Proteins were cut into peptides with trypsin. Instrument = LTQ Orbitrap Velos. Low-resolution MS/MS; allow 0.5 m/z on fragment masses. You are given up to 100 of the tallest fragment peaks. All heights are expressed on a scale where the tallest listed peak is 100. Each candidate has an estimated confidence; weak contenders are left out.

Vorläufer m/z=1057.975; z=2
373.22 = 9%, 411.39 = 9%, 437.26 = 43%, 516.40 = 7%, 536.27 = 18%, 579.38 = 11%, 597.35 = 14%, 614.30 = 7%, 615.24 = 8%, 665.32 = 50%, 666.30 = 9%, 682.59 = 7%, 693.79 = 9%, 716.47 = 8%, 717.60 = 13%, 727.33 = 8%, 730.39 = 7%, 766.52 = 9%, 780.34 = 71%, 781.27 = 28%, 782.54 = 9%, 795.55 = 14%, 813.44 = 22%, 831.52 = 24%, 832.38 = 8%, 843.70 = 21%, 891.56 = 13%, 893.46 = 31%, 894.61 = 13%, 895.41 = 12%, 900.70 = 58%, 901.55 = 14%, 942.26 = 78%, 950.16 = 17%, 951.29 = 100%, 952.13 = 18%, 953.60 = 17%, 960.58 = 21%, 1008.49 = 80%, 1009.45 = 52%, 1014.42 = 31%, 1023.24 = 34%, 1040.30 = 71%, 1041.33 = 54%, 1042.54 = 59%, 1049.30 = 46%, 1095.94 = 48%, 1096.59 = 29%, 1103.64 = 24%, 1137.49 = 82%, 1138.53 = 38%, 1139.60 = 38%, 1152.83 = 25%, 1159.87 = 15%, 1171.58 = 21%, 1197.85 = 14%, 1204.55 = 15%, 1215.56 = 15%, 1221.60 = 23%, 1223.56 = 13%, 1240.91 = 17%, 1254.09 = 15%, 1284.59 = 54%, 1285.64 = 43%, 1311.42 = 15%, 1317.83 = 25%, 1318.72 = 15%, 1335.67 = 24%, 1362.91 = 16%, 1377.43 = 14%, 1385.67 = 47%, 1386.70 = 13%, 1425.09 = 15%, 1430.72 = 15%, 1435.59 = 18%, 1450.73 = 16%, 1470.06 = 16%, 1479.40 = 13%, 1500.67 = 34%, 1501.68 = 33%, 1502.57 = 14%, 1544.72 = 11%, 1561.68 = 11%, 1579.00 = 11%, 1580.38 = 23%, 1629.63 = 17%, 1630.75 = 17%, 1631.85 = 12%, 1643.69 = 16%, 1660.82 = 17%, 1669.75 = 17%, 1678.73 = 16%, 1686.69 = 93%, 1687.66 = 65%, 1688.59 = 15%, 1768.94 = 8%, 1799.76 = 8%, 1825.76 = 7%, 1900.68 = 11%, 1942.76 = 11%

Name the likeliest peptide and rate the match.
* TLTIGEDTFEDLDEVM(+15.99)DR (99%)

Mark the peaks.
411.39 = b4-H2O; 437.26 = y3; 536.27 = y4; 597.35 = b6-H2O; 615.24 = b6; 665.32 = y5; 666.30 = y5 isotope; 730.39 = b7; 780.34 = y6; 781.27 = y6 isotope; 813.44 = b8-H2O; 831.52 = b8; 832.38 = b8 isotope; 893.46 = y7; 894.61 = y7 isotope; 900.70 = y15^2+; 951.29 = y16^2+; 960.58 = b9-H2O; 1008.49 = y8; 1009.45 = y8 isotope; 1049.30 = parent-H2O^2+; 1137.49 = y9; 1138.53 = y9 isotope; 1204.55 = b11-H2O; 1284.59 = y10; 1285.64 = y10 isotope; 1335.67 = b12; 1385.67 = y11; 1386.70 = y11 isotope; 1450.73 = b13; 1500.67 = y12; 1501.68 = y12 isotope; 1561.68 = b14-H2O; 1629.63 = y13; 1630.75 = y13 isotope; 1660.82 = b15-H2O; 1678.73 = b15; 1686.69 = y14; 1687.66 = y14 isotope; 1799.76 = y15; 1825.76 = b16

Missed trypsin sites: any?
It has none.

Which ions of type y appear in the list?
y3, y4, y5, y6, y7, y8, y9, y10, y11, y12, y13, y14, y15 and y16.